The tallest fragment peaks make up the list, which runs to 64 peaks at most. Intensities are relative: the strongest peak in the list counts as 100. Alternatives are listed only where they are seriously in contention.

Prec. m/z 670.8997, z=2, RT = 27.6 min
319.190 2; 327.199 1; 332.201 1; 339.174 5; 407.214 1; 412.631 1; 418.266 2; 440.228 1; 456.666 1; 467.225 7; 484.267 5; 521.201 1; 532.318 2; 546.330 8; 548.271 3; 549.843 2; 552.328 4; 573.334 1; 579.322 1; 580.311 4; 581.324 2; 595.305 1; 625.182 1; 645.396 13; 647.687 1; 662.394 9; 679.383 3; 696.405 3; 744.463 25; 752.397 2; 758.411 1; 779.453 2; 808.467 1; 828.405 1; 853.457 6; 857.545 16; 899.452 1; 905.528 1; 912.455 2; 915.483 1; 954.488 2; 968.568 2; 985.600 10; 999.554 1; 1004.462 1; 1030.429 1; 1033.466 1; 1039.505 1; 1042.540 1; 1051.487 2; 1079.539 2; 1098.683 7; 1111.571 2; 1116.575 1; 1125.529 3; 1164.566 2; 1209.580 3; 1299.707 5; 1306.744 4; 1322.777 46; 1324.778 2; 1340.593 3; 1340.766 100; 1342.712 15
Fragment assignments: 418.27 [y(4)], 467.23 [b(4)-NH3], 546.33 [y(5)], 549.84 [y(10) 2+], 579.32 [b(5)-H2O], 580.31 [b(5)-NH3], 645.40 [y(6)], 662.39 [precursor-NH3 2+], 679.38 [b(6)-NH3], 696.41 [b(6)], 744.46 [y(7)], 857.55 [y(8)], 905.53 [b(8)-H2O], 968.57 [y(9)-NH3], 985.60 [y(9)], 1098.68 [y(10)]
ID: QNLQIVVQVATK
Confidence: 99%
Mods: none
Elemental formula: C59H105N17O18
Precursor mass error: +1.9 ppm
Order taken from the database: Q1-N2, V9-K12

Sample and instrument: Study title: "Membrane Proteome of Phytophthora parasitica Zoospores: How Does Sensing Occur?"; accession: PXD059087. The sample originates from Phytophthora nicotianae. Sample conditions: material: zoospore flagella membrane fraction; time: zoospore stage; medium: V8 liquid medium, then 2% water agar for 7 days, zoospores released in water; extract: membrane-enriched (Mem-PER), SDS-PAGE gel band in-gel tryptic digest. Protease for the digest: trypsin. The spectra were recorded on timsTOF Pro.